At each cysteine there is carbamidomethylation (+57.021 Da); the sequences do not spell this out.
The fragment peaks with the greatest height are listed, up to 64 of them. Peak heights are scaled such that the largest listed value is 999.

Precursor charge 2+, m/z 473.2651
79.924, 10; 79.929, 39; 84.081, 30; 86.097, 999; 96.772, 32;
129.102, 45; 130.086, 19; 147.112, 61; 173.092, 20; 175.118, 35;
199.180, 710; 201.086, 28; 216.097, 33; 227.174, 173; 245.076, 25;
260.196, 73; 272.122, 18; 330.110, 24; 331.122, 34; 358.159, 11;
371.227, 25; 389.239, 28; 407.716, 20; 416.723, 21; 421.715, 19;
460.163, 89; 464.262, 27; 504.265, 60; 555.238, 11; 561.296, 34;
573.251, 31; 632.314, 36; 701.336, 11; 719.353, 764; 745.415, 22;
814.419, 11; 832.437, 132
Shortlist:
* LLSQDEIK [confident, 99%]
PTMs: none
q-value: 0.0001
Precursor neutral mass: 944.516 Da
Stretches of unproven order: S3-Q4
Explained peaks:
86.10	imm. L/I
719.35	y6
199.18	a2
227.17	b2
832.44	y7
460.16	SQDE internal
260.20	y2
147.11	y1
504.27	y4
129.10	y1-H2O
331.12	SQD internal
216.10	SQ internal
84.08	imm. K-NH3
389.24	y3
464.26	precursor-H2O²⁺
245.08	DE internal
371.23	y3-H2O
416.72	y7²⁺
407.72	y7-H2O²⁺
130.09	y1-NH3
814.42	y7-H2O
701.34	y6-H2O
358.16	DEI internal

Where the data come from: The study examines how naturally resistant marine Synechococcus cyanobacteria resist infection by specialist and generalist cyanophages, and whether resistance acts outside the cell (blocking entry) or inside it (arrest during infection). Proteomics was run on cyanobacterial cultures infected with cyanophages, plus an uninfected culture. Experimental condition: organism: Synechococcus; treatment: cyanophage infection. Peptides were generated by digestion with trypsin. Measured on Q Exactive (HCD).